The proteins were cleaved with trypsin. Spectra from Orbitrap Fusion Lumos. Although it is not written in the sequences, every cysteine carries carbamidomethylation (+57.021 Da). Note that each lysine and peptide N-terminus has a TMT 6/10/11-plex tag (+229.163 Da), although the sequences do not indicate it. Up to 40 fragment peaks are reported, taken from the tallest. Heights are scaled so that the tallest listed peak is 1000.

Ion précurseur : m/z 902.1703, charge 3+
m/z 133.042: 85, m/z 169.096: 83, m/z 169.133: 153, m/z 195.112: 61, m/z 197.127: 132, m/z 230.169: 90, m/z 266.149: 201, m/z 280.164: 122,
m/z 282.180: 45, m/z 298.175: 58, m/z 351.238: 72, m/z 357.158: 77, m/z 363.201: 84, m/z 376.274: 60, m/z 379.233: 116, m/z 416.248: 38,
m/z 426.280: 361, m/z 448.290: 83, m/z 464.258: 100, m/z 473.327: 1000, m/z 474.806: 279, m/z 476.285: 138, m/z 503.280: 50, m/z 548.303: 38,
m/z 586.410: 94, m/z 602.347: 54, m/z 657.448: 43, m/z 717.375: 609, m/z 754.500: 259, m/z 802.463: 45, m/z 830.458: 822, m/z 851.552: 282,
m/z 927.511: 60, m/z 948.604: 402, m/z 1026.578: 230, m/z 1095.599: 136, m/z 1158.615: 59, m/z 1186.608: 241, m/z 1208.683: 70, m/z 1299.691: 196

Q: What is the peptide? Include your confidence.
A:
#1 WSVDLPVCLPVTCPPPAIPK: almost certain

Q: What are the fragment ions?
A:
mz,ion
473.327,y2
830.458,b5
717.375,b4
948.604,y7
426.280,y6²⁺
851.552,y6
474.806,y7²⁺
754.500,y5
1186.608,b8
1026.578,b7
266.149,internal PPA
1299.691,b9
169.133,internal PV-CO
476.285,internal PPPAI
197.127,internal PV
280.164,internal PVT-H2O
379.233,internal PPAI
586.410,y3
230.169,cleaved tag
133.042,immonium C(cam)
363.201,internal PPPA
169.096,internal PA
357.158,internal PVC
195.112,internal PP
927.511,b6
376.274,y1
1158.615,a8
298.175,internal PVT
602.347,b3
503.280,b2
282.180,internal PAI
802.463,a5
657.448,y4
416.248,b1

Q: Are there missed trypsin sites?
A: Zero missed sites.

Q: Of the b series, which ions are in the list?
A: b1, b2, b3, b4, b5, b6, b7, b8 and b9.

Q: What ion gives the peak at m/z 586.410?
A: Identity of m/z 586.410: y3 - the last 3 residues (IPK), charge 1+.

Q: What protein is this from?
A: Beta-2-glycoprotein 1 (APOH, A0ABI7X0V5), residues 130 to 149.